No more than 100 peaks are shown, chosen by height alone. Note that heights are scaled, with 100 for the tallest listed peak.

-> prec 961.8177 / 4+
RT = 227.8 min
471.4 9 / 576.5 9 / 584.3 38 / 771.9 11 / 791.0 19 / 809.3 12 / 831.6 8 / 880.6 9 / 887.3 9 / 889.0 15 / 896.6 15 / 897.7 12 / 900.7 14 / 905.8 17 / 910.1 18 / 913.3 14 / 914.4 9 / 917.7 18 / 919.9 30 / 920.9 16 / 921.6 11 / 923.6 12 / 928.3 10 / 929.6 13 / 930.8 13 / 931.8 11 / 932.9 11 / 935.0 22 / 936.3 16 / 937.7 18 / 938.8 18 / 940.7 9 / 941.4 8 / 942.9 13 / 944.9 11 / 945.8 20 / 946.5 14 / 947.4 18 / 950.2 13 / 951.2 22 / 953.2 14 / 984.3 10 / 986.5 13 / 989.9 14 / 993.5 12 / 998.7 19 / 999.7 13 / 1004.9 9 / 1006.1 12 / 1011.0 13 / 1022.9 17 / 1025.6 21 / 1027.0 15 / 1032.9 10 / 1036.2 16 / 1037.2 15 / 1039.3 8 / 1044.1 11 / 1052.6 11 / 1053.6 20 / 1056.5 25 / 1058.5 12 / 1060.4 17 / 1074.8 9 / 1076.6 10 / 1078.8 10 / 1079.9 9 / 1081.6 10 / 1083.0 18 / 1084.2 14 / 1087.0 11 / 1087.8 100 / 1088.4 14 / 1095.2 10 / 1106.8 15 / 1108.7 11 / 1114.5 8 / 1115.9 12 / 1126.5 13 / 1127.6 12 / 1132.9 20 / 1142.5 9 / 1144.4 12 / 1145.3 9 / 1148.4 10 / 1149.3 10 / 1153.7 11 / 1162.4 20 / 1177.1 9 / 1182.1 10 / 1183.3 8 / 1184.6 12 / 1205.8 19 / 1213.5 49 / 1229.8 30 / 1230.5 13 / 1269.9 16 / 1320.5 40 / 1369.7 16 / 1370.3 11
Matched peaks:
1213.5: y(15)²⁺
1269.9: y(16)²⁺ +I
1320.5: y(17)²⁺ +T
1087.8: y(23)³⁺
471.4: b(3) +(+229.16)-AIG
584.3: b(4) +L
993.5: b(8)
1205.8: b(10) +IV
896.6: b(16)²⁺
1132.9: b(18)²⁺ +K(+229.16)D
Call: (+229.16)-AIGLPPSQIVTITATVK(+229.16)DEK(+229.16)ENLFQSK(+229.16)
Assignment confidence: high, 99%
Could also be: none in contention
Modified residues: a TMT 6/10/11-plex tag on the N-terminus, a TMT 6/10/11-plex tag on K17, a TMT 6/10/11-plex tag on K20 and a TMT 6/10/11-plex tag on K27
Monoisotopic mass: 3843.2533 Da
Mass error: -3.0 ppm
Intensity explained: 21%
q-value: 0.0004
Order not shown by the fragments: A1-G3, P5-Q8, I9-V10, T13-V16, K17-D18, E19-K27

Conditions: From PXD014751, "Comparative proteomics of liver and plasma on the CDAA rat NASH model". In terms of species, the sample is from Rattus norvegicus. Recorded for this sample: strain: Han Wistar (RjHan:WI); time: 12 weeks on diet; diet: CDAA and CSAA animals mixed in one TMT plex. The digesting enzyme was trypsin. Peptides were fragmented with CID and the spectra were recorded on Orbitrap Fusion Lumos. Fragment masses are of low resolution, good to about 0.5 m/z.